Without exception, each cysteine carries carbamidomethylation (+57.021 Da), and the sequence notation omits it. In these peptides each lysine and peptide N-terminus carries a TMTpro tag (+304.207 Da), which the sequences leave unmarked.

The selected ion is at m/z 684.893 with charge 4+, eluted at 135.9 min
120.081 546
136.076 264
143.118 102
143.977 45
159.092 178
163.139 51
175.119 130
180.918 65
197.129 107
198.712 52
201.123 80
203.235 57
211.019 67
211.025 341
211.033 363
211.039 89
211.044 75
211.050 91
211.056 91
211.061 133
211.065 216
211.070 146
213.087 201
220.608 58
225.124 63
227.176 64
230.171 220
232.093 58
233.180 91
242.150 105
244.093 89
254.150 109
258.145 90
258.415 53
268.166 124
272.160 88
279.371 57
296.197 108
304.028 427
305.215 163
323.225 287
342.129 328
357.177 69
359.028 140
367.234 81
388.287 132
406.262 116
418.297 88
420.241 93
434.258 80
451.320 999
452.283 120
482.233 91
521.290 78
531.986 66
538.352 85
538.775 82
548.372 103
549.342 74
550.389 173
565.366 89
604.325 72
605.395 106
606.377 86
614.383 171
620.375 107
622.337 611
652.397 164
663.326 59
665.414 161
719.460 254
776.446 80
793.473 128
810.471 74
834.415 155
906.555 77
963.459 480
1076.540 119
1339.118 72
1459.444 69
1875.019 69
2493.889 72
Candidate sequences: {"DTTPDELLSAVLTAVLQDVK": "99%"}
Formula: C109[13C]14H208N24[15N]4O40; Theoretical neutral mass: 2735.5454 Da; Bond coverage: 11 of 19; Residues the ladder does not order: P4-D5, L8-V15
Fragment assignments:
254.15: internal LSA-H2O
258.15: internal SAV
272.16: internal LSA
305.22: intact tag
342.13: internal PDE
357.18: internal LQD
420.24: b1
451.32: y1
521.29: b2
550.39: y2
604.33: b3-H2O
622.34: b3
665.41: y3
776.45: y4-NH3
793.47: y4
834.42: b5
906.56: y5
963.46: b6
1076.54: b7

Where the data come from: The sample comes from Rattus norvegicus. Sample details: strain: Wistar (RjHan:WI), male; material: liver; fraction: 2. The peptides come from proteins digested with trypsin. How were the spectra acquired? On Q Exactive HF, using HCD.